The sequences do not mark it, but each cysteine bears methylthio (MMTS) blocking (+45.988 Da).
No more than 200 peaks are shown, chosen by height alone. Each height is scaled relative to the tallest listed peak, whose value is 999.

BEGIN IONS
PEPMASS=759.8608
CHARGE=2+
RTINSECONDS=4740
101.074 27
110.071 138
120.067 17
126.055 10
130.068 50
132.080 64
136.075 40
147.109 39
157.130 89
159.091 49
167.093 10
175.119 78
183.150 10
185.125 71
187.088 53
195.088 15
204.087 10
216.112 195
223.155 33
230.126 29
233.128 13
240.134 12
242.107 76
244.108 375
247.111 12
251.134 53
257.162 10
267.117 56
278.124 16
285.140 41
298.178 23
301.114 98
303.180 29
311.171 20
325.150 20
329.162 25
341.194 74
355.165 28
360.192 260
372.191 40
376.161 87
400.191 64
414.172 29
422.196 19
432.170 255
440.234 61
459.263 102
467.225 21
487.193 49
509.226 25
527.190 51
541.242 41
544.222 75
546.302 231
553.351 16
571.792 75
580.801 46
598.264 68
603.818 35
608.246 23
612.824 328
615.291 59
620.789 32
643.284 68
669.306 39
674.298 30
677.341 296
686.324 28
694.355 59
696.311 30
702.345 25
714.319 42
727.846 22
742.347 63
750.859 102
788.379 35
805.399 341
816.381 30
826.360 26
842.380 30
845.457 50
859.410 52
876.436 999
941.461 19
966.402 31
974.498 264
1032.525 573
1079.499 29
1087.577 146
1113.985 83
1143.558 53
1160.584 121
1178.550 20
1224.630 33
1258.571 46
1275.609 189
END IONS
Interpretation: GWDQGVAQMSVGQR (0.99)
Mods: none | Formula: C63H99N21O21S | Matched intensity: 55% | Bonds covered: 10 of 13 | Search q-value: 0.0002 | Taxon: Heligmosomoides polygyrus | Order taken from the database: G1-W2, G5-V6, V11-G12
Explained peaks: 159.091: Imm-W, 175.119: y1, 216.112: a2, 244.108: b2, 301.114: int DQG, 303.180: y2, 459.263: y4, 487.193: b4, 527.190: b5-17, 546.302: y5, 571.792: y11-18^2, 580.801: y11^2, 615.291: a6, 643.284: b6, 677.341: y6, 686.324: a7, 696.311: b7-18, 714.319: b7, 750.859: precursor-18^2, 788.379: y7-17, 805.399: y7, 842.380: b8, 859.410: y8-17, 876.436: y8, 1032.525: y10, 1143.558: y11-17, 1160.584: y11, 1258.571: y12-17, 1275.609: y12

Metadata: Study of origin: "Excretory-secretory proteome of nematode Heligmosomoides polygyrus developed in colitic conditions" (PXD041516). This one is from Heligmosomoides polygyrus bakeri. The sample: material: excretory-secretory products; time: L4 stage (6 days post infection). The protein sample was treated with trypsin for digestion. What were the spectra measured on? LTQ Orbitrap Elite.